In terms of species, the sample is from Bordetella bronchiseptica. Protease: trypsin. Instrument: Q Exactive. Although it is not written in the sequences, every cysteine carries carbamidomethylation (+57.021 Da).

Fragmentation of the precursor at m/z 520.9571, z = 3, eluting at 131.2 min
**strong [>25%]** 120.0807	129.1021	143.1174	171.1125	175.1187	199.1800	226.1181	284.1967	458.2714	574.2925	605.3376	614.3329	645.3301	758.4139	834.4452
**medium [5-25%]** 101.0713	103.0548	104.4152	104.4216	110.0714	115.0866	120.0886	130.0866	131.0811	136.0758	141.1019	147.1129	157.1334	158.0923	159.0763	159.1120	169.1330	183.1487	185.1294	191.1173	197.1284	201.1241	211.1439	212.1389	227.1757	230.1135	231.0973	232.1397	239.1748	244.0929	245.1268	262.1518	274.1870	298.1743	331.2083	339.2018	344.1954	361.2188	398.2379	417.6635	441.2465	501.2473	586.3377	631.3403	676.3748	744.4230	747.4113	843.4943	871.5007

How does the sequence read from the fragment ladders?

The precursor ion (m/z 520.9571, charge 3+) has a neutral mass of 1559.849 Da.

y series | from C-terminus | start H2O + H+ (19.018):
y1 175.1187: +156.1009 = R
y2 262.1518: +87.0331 = S
y3 361.2188: +99.0670 = V
y4 458.2714: +97.0526 = P
y5 605.3376: +147.0662 = F
y6 676.3748: +71.0372 = A
y7 747.4113: +71.0365 = A
y8 834.4452: +87.0339 = S
Going from the last y ion to the whole peptide (MH+): 726.41 = a gap, left open

b-ion series, N-terminus onward, starting at 1.007 (a proton):
b? 501.2473: +500.2400 = a gap, left open
b? 614.3329: +113.0856 = L/I

Across the two ladders, b 614.3329 to the complement of y 834.4452: 113.09 = L/I

Partial sequence: [500.2400]LLSAAFPVSR. L is written for L/I.

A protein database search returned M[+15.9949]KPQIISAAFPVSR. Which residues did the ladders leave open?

500.2400 = M[+15.9949]KPQ (calculated 500.242)
Total: 1559.849 Da calculated, 1559.849 Da from the precursor.

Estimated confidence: confident, 99%
Fragment matches:
- imm Q, 101.0713
- imm F, 120.0807
- y1-NH3, 158.0923
- y1, 175.1187
- b2-CH4SO, 212.1389
- internal SAA, 230.1135
- y2-NH3, 245.1268
- y2, 262.1518
- internal PQI, 339.2018
- y3-NH3, 344.1954
- y3, 361.2188
- y4-NH3, 441.2465
- y4, 458.2714
- b4, 501.2473
- a5, 586.3377
- y5, 605.3376
- b5, 614.3329
- y6, 676.3748
- y7, 747.4113
- y8, 834.4452